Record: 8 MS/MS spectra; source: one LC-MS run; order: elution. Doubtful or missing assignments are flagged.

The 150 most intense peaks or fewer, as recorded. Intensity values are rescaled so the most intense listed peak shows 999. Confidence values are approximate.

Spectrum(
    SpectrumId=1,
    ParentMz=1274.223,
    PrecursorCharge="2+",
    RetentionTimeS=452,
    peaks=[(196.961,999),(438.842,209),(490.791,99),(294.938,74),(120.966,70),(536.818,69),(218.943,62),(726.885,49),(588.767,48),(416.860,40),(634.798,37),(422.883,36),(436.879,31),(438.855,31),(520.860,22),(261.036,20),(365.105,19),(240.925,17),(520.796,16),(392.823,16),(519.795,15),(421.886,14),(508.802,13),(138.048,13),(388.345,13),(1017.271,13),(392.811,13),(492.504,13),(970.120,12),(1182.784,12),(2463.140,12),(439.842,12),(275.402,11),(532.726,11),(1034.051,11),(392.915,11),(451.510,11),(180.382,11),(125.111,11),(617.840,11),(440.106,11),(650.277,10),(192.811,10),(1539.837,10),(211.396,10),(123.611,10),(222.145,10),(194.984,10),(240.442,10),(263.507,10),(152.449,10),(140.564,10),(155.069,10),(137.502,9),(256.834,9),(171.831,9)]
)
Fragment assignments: none
First choice: unassigned

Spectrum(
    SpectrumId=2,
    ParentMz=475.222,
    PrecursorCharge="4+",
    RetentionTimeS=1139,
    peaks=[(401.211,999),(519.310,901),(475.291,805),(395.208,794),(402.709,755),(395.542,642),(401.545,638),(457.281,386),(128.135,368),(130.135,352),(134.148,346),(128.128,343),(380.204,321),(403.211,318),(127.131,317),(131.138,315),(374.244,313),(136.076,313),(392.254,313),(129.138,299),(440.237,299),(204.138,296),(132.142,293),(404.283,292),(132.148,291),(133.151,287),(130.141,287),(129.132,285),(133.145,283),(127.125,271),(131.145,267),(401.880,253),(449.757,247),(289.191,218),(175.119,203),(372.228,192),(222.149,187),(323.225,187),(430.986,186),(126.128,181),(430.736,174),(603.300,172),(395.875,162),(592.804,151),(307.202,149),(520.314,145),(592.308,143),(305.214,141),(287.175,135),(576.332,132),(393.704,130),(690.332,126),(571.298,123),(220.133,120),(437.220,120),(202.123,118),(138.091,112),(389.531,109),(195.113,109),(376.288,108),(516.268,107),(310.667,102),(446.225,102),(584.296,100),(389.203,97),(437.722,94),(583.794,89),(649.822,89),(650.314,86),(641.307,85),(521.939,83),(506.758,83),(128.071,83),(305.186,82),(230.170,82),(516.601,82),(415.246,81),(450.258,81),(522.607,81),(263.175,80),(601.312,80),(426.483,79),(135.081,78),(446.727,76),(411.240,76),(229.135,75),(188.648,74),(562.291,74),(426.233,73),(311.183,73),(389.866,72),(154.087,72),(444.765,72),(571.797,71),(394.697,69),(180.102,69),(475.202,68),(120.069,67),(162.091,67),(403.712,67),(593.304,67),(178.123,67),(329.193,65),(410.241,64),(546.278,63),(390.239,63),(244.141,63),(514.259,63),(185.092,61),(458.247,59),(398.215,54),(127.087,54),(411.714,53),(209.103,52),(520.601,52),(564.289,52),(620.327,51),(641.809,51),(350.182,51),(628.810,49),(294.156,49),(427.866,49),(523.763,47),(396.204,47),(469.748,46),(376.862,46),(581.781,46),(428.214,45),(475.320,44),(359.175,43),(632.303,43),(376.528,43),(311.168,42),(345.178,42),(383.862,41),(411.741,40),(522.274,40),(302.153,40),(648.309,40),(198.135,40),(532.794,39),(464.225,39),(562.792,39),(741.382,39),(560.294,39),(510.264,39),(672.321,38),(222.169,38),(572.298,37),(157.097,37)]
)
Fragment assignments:
175.12  y1+ +R
404.28  b1+ +(tmtpro)-V
519.31  b2+ +D
576.33  b3+ +G
415.25  b5++ +PR
672.32  b9++
244.14  y2-H3PO4+
229.14  y4-H3PO4++
620.33  y5-H3PO4+
310.67  y5-H3PO4++
402.71  y7-H3PO4++
449.76  b6-H3PO4++
581.78  b8-H2O++
376.29  a1+
311.18  int. GPR
464.23  int. SYGR
136.08  imm(Y)
305.21  cleaved tag
126.13  reporter
127.13  reporter
127.13  reporter
128.13  reporter
128.14  reporter
129.13  reporter
129.14  reporter
130.14  reporter
130.14  reporter
131.14  reporter
131.15  reporter
132.14  reporter
132.15  reporter
133.15  reporter
133.15  reporter
134.15  reporter
311.17  y5-H3PO4++ M+1
403.21  y7-H3PO4++ M+1
403.71  y7-H3PO4++ M+2
450.26  b6-H3PO4++ M+1
520.31  b2+ M+1
First choice: (tmtpro)-VDGPRS(ph)PSYGRS(ph)R (85%) / (tmtpro)-VDGPRS(ph)PS(ph)YGRSR (15%)
Positional isomers that this scan does not fully resolve.
Mods: a TMTpro tag on the N-terminus, phosphorylation on S6 and phosphorylation on S12; Formula: C67[13C]7H123N23[15N]2O29P2; Stretches of unproven order: P4-R5, S6-Y9, G10-S12

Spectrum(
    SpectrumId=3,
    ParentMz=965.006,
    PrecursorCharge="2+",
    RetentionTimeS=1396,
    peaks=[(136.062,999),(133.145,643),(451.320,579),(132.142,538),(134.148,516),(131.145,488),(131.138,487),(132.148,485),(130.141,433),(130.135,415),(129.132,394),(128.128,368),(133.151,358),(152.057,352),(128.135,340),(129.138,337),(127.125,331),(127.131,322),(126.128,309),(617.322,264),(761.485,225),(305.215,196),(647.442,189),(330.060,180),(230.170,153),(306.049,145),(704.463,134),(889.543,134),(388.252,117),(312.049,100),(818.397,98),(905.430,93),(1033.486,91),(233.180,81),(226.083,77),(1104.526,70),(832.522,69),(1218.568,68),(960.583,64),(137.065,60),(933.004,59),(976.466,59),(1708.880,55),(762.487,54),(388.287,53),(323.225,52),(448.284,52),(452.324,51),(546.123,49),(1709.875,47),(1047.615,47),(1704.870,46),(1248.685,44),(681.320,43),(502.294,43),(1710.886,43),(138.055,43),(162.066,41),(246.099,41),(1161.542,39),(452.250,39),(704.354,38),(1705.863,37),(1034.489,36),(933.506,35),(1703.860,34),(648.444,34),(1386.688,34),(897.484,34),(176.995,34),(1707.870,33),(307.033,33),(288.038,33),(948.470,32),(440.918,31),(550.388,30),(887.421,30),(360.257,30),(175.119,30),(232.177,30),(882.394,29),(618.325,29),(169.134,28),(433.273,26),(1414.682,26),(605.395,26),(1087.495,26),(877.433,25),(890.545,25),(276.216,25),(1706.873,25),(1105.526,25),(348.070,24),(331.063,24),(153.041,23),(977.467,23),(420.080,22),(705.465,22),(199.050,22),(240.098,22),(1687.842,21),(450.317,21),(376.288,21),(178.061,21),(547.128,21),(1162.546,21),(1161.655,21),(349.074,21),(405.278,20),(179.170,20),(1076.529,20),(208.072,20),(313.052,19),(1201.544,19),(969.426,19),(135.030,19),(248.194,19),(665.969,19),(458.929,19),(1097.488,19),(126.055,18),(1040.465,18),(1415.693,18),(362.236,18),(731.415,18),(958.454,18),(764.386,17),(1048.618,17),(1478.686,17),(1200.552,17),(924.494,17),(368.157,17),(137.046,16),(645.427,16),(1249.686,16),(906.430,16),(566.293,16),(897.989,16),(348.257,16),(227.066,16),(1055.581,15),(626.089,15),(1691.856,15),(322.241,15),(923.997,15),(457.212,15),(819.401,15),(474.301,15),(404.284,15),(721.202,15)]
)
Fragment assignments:
451.32  y1+ +K(tmtpro)
550.39  y2+ +V
647.44  y3+ +P
704.46  y4+ +G
761.49  y5+ +G
832.52  y6+ +A
889.54  y7+ +G
1040.47  b7+
1097.49  b8+ +G
1478.69  b13+
305.22  cleaved tag
126.13  reporter
127.13  reporter
127.13  reporter
128.13  reporter
128.14  reporter
129.13  reporter
129.14  reporter
130.14  reporter
130.14  reporter
131.14  reporter
131.15  reporter
132.14  reporter
132.15  reporter
133.15  reporter
133.15  reporter
134.15  reporter
452.32  y1+ M+1
648.44  y3+ M+1
705.47  y4+ M+1
762.49  y5+ M+1
890.55  y7+ M+1
First choice: (tmtpro)-MNDSNSSGAGGPVK(tmtpro) (99%)
Mods: a TMTpro tag on the N-terminus and a TMTpro tag on K14; Formula: C67[13C]14H135N19[15N]4O28S; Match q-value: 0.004; Stretches of unproven order: M1-S7

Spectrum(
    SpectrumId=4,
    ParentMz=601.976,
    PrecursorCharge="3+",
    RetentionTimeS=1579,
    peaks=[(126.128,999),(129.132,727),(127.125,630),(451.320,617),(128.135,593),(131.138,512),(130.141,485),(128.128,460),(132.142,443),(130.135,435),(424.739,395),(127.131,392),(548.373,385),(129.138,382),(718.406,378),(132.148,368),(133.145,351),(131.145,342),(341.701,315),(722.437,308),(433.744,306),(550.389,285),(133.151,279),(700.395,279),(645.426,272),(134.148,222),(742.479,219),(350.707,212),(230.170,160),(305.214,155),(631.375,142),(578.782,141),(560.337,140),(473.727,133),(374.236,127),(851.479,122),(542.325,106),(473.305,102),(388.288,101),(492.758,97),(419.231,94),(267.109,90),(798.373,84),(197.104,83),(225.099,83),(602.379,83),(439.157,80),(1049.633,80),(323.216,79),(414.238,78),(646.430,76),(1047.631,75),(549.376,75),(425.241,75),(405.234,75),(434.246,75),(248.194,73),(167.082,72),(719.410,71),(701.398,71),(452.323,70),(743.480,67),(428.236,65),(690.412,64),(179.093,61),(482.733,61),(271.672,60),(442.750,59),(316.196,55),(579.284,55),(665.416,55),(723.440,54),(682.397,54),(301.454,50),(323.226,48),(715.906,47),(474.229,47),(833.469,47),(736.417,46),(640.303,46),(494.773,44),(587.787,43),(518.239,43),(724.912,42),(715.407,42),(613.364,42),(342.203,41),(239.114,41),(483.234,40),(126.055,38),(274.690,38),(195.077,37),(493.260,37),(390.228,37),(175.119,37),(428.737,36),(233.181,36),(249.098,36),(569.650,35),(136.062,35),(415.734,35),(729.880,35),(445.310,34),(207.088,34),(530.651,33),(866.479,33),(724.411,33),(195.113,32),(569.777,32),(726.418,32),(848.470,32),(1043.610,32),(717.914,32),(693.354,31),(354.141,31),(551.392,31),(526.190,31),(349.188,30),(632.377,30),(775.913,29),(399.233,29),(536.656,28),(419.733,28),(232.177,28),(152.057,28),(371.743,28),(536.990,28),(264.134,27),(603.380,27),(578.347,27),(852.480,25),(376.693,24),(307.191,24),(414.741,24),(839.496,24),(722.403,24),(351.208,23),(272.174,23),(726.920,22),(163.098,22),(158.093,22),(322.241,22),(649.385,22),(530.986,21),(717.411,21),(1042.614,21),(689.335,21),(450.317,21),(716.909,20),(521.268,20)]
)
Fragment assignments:
451.32  y1+ +K(tmtpro)
550.39  y2+ +V
665.42  y3+ +D
722.44  y4+ +G
851.48  y5+ +E
494.77  y6++ +H
833.47  y5-H2O+
473.31  b2-H3PO4+
560.34  b3-H3PO4+
640.30  b3-H2O+
631.38  b4-H3PO4+
718.41  b5-H3PO4+
798.37  b5-H2O+
428.24  b6-H3PO4++
492.76  b7-H3PO4++
521.27  b8-H3PO4++
578.78  b9-H3PO4++
354.14  int. SHE
439.16  int. HEGD
305.21  cleaved tag
126.13  reporter
127.13  reporter
127.13  reporter
128.13  reporter
128.14  reporter
129.13  reporter
129.14  reporter
130.14  reporter
130.14  reporter
131.14  reporter
131.15  reporter
132.14  reporter
132.15  reporter
133.15  reporter
133.15  reporter
134.15  reporter
428.74  b6-H3PO4++ M+1
452.32  y1+ M+1
493.26  b7-H3PO4++ M+1
551.39  y2+ M+1
579.28  b9-H3PO4++ M+1
632.38  b4-H3PO4+ M+1
719.41  b5-H3PO4+ M+1
723.44  y4+ M+1
852.48  y5+ M+1
First choice: (tmtpro)-S(ph)VSASHEGDVK(tmtpro) (95%)
Mods: a TMTpro tag on the N-terminus, phosphorylation on S1 and a TMTpro tag on K11; Formula: C61[13C]14H125N16[15N]4O28P; Stretches of unproven order: S1-S5

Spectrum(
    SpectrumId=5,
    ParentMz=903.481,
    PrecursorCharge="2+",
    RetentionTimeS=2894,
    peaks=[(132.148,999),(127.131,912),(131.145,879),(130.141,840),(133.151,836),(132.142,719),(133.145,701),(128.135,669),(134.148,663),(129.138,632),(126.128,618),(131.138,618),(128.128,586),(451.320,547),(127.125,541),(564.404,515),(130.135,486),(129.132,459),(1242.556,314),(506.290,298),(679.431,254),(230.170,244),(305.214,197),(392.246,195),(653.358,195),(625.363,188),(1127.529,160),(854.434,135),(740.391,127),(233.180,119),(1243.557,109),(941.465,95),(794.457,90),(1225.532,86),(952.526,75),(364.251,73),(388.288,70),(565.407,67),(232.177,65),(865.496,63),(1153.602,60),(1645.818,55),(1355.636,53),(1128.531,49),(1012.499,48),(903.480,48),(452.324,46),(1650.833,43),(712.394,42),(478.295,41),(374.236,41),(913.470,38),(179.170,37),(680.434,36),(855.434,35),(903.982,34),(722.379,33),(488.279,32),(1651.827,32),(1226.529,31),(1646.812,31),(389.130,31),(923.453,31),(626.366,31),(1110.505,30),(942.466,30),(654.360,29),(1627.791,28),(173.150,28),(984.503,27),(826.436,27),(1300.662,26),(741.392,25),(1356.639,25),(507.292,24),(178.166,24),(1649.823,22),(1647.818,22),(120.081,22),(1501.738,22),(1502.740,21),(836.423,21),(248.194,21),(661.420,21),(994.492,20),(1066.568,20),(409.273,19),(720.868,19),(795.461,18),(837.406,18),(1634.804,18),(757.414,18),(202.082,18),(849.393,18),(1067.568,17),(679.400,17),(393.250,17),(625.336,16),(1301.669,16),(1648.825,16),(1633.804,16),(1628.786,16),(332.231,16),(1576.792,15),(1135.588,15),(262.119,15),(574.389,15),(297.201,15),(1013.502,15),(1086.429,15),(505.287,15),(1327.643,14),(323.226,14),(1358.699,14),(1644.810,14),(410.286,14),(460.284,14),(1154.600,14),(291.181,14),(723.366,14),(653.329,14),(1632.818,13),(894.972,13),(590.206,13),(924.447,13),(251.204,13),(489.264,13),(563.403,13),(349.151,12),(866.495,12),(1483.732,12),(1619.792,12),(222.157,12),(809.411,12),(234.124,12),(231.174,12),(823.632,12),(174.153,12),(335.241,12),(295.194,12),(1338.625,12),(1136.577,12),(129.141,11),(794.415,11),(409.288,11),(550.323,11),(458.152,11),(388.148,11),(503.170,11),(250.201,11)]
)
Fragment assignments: none
First choice: none found

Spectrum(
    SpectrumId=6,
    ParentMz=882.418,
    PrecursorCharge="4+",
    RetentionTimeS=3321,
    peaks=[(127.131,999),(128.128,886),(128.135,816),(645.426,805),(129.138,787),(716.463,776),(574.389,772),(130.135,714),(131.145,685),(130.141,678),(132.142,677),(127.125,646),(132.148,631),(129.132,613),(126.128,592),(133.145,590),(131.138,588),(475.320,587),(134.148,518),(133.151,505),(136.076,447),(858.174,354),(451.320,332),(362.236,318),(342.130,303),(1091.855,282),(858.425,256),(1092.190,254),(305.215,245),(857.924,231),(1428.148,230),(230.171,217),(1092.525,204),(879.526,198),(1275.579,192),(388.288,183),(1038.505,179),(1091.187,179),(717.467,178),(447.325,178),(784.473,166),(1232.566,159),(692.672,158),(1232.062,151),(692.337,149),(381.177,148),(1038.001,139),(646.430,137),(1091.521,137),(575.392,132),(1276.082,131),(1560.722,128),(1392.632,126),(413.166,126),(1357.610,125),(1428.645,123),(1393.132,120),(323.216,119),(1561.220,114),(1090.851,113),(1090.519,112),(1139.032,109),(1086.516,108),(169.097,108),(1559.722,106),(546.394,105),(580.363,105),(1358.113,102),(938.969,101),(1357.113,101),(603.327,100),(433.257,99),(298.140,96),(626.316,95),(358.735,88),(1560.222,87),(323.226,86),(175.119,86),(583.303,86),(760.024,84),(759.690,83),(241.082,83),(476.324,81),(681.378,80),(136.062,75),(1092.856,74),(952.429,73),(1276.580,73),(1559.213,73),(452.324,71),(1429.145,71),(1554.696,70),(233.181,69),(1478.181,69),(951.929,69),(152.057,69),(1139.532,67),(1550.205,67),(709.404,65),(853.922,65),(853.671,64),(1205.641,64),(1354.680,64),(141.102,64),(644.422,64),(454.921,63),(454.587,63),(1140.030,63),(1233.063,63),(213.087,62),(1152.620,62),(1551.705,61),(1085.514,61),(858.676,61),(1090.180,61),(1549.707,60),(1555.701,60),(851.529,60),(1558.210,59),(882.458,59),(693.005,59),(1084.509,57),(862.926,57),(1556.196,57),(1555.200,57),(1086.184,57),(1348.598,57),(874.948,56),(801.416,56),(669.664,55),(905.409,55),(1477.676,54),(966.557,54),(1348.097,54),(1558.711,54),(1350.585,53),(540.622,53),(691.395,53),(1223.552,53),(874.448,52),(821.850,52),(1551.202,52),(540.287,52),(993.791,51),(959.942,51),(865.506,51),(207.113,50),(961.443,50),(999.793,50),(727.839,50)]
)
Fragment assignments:
451.32  y1+ +K(tmtpro)
580.36  y2+ +E
709.40  y3+ +E
865.51  y4+ +R
433.26  y4++
1205.64  y8+
603.33  y8++
681.38  y9++ +R
454.59  y9+++
540.29  y11+++ +QE
874.45  y12++ +E
583.30  y12+++
938.97  y13++ +E
626.32  y13+++
362.24  b1+ +(tmtpro)-G
475.32  b2+ +L
574.39  b3+ +V
645.43  b4+ +A
716.46  b5+ +A
879.53  b6+ +Y
966.56  b7+ +S
1152.62  b9+ +GE
1354.68  b11+ +SD
691.40  y3-H2O+
801.42  y11-NH3++
1038.00  y15-H3PO4++
1139.03  y17-H3PO4++
1232.06  y19-H3PO4++
1275.58  y20-H3PO4++
1357.11  y21-H3PO4++
1392.63  y22-H3PO4++
1428.15  y23-H3PO4++
1477.68  y24-H3PO4++
447.33  a2+
546.39  a3+
851.53  a6+
857.92  p-H3PO4++++
136.08  imm(Y)
305.22  cleaved tag
126.13  reporter
127.13  reporter
127.13  reporter
128.13  reporter
128.14  reporter
129.13  reporter
129.14  reporter
130.14  reporter
130.14  reporter
131.14  reporter
131.15  reporter
132.14  reporter
132.15  reporter
133.15  reporter
133.15  reporter
134.15  reporter
452.32  y1+ M+1
454.92  y9+++ M+1
476.32  b2+ M+1
540.62  y11+++ M+1
575.39  b3+ M+1
646.43  b4+ M+1
717.47  b5+ M+1
858.17  p-H3PO4++++ M+1
858.43  p-H3PO4++++ M+2
858.68  p-H3PO4++++ M+3
874.95  y12++ M+1
1038.51  y15-H3PO4++ M+1
1139.53  y17-H3PO4++ M+1
1140.03  y17-H3PO4++ M+2
1232.57  y19-H3PO4++ M+1
1233.06  y19-H3PO4++ M+2
1276.08  y20-H3PO4++ M+1
1276.58  y20-H3PO4++ M+2
1357.61  y21-H3PO4++ M+1
1358.11  y21-H3PO4++ M+2
1393.13  y22-H3PO4++ M+1
1428.65  y23-H3PO4++ M+1
1429.15  y23-H3PO4++ M+2
1478.18  y24-H3PO4++ M+1
First choice: (tmtpro)-GLVAAYSGESDS(ph)EEEQERGGPEREEK(tmtpro) (95%)
Mods: a TMTpro tag on the N-terminus, phosphorylation on S12 and a TMTpro tag on K26; Formula: C131[13C]14H231N36[15N]4O59P; Stretches of unproven order: G8-E9, S10-D11, S12-E13, Q16-E17, G19-E22

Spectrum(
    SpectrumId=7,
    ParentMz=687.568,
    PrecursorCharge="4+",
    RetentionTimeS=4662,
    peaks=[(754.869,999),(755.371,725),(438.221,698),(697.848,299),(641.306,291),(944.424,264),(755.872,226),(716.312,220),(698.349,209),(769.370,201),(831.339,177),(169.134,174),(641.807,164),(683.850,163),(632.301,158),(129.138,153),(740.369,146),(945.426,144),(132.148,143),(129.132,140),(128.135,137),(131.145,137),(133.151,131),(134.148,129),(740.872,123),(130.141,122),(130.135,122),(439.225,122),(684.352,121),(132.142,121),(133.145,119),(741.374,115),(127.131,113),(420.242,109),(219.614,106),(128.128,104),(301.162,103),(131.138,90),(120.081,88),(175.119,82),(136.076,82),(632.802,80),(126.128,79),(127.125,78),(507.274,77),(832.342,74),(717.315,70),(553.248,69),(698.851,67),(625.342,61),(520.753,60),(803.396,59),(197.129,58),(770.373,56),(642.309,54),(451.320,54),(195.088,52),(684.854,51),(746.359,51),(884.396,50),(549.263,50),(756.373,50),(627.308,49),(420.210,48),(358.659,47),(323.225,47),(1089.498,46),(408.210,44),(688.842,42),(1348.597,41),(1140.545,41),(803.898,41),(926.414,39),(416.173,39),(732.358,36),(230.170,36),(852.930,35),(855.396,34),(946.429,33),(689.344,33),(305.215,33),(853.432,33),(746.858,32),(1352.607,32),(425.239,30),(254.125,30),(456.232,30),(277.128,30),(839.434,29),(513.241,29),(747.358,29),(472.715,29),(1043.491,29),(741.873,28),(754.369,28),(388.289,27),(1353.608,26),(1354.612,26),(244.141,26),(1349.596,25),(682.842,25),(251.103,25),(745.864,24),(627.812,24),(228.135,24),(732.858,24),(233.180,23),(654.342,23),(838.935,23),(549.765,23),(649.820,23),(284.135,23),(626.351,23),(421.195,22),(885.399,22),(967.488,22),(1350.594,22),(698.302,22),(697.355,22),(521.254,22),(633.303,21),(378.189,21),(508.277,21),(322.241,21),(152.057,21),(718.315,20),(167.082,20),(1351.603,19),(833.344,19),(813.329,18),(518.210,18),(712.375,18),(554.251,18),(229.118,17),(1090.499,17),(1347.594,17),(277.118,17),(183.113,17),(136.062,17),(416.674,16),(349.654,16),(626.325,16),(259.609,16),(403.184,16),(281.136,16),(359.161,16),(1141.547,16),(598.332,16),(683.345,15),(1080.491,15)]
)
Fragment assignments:
175.12  y1+ +R
456.23  y4+ +HGS
698.30  y18+++
420.24  b1+ +(tmtpro)-D
507.27  b2+ +S
654.34  b3+ +F
769.37  b4+ +D
884.40  b5+ +D
520.75  b6++ +R
549.26  b7++ +G
641.31  b9++ +PS
697.85  b10++ +L
754.87  b11++ +N
803.40  b12++ +P
852.93  b13++ +V
244.14  y2-H2O+
301.16  y3-H2O+
438.22  y4-H2O+
219.61  y4-H2O++
553.25  y5-H2O+
277.13  y5-H2O++
1080.49  b7-NH3+
632.30  b9-H2O++
745.86  b11-H2O++
746.36  b11-NH3++
741.37  a4+
169.13  int. PV-CO
195.09  int. HG
197.13  int. PV
228.14  int. LN
229.12  int. LD
425.24  int. PVLD
120.08  imm(F)
136.08  imm(Y)
305.22  cleaved tag
126.13  reporter
127.13  reporter
127.13  reporter
128.13  reporter
128.14  reporter
129.13  reporter
129.14  reporter
130.14  reporter
130.14  reporter
131.14  reporter
131.15  reporter
132.14  reporter
132.15  reporter
133.15  reporter
133.15  reporter
134.15  reporter
439.23  y4-H2O+ M+1
508.28  b2+ M+1
521.25  b6++ M+1
549.77  b7++ M+1
554.25  y5-H2O+ M+1
632.80  b9-H2O++ M+1
633.30  b9-H2O++ M+2
641.81  b9++ M+1
642.31  b9++ M+2
698.35  b10++ M+1
698.85  b10++ M+2
746.86  b11-NH3++ M+1
747.36  b11-NH3++ M+2
755.37  b11++ M+1
755.87  b11++ M+2
756.37  b11++ M+3
770.37  b4+ M+1
803.90  b12++ M+1
853.43  b13++ M+1
885.40  b5+ M+1
First choice: (tmtpro)-DSFDDRGPSLNPVLDY(ph)DHGSR via the M+1 peak (90%)
Mods: a TMTpro tag on the N-terminus and phosphorylation on Y16; Formula: C108[13C]7H174N31[15N]2O43P; Stretches of unproven order: P8-S9, L14-D17, H18-S20

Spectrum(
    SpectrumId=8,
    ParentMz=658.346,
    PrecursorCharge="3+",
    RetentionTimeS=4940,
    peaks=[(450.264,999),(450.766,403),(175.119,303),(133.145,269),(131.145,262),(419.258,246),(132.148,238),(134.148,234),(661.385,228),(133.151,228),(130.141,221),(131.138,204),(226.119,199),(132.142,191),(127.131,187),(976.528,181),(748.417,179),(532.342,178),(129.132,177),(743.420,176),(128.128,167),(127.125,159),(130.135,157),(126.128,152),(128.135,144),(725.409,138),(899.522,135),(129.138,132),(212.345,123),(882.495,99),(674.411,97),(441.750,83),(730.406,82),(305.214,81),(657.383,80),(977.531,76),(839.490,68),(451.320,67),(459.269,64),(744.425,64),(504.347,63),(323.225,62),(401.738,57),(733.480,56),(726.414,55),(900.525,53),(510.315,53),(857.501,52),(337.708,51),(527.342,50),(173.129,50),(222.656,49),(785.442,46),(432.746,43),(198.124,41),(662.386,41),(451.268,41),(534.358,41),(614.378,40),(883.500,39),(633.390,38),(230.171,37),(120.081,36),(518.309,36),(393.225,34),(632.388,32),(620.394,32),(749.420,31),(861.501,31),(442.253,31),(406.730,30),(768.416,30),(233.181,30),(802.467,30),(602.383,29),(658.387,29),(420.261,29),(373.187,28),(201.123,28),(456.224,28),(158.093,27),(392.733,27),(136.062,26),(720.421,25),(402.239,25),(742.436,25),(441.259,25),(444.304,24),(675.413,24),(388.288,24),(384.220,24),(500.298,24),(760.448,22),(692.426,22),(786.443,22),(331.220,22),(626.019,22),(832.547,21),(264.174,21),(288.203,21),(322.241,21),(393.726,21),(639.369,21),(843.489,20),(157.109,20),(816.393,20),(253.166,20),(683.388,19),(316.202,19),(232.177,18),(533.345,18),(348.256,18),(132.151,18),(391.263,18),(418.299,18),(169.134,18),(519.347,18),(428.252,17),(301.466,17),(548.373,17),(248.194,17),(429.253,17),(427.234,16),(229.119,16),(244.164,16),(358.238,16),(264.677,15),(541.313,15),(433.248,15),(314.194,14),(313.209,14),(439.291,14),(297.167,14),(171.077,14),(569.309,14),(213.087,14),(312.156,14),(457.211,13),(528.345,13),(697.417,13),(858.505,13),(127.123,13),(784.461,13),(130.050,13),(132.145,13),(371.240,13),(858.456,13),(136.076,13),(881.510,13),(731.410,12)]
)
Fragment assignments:
175.12  y1+ +R
331.22  y2+ +R
444.30  y3+ +I
222.66  y3++
419.26  b1+ +(tmtpro)-N
532.34  b2+ +L
661.39  b3+ +E
748.42  b4+ +S
861.50  b5+ +I
976.53  b6+ +D
157.11  y1-H2O+
158.09  y1-NH3+
313.21  y2-H2O+
314.19  y2-NH3+
527.34  y4-H3PO4+
264.17  y4-H3PO4++
674.41  y5-H3PO4+
337.71  y5-H3PO4++
802.47  y6-H3PO4+
401.74  y6-H3PO4++
899.52  y7-H3PO4+
450.26  y7-H3PO4++
730.41  b4-H2O+
843.49  b5-H2O+
391.26  a1+
504.35  a2+
633.39  a3+
720.42  a4+
173.13  int. SI-CO
198.12  int. PQ-CO
201.12  int. SI
213.09  int. DP
226.12  int. PQ
229.12  int. ID
373.19  int. PQF
120.08  imm(F)
305.21  cleaved tag
126.13  reporter
127.12  reporter
127.13  reporter
127.13  reporter
128.13  reporter
128.14  reporter
129.13  reporter
129.14  reporter
130.14  reporter
130.14  reporter
131.14  reporter
131.15  reporter
132.14  reporter
132.15  reporter
132.15  reporter
132.15  reporter
133.15  reporter
133.15  reporter
134.15  reporter
264.68  y4-H3PO4++ M+1
402.24  y6-H3PO4++ M+1
420.26  b1+ M+1
450.77  y7-H3PO4++ M+1
451.27  y7-H3PO4++ M+2
528.35  y4-H3PO4+ M+1
533.35  b2+ M+1
662.39  b3+ M+1
675.41  y5-H3PO4+ M+1
731.41  b4-H2O+ M+1
749.42  b4+ M+1
900.53  y7-H3PO4+ M+1
977.53  b6+ M+1
First choice: (tmtpro)-NLESIDPQFT(ph)IRR (99%)
Mods: a TMTpro tag on the N-terminus and phosphorylation on T10; Formula: C77[13C]7H139N22[15N]2O28P; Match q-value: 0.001; Stretches of unproven order: P7-T10

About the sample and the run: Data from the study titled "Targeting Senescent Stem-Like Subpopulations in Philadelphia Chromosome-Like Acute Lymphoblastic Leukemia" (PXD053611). Derived from Mus musculus. The study looks for mechanisms of therapeutic escape in CRLF2-rearranged Ph-like acute lymphoblastic leukemia patient-derived xenografts treated in vivo with the JAK inhibitor ruxolitinib. Leukemia cells harvested at five treatment timepoints from two xenograft models were combined in one TMT16 phosphoproteomics pool. The pool was fractionated, and each run is one fraction. Experimental condition: run type: fraction series; material: leukemia cells from xenograft; health: CRLF2-rearranged Ph-like B-cell acute lymphoblastic leukemia; treatment: ruxolitinib in vivo; extract: TiO2 phosphopeptide enrichment; mixed channels: ruxolitinib 0, 3, 7, 28, 56 days in two xenograft models; fraction: 12. Protein cleavage by trypsin. Data were collected with HCD fragmentation on Q Exactive HF.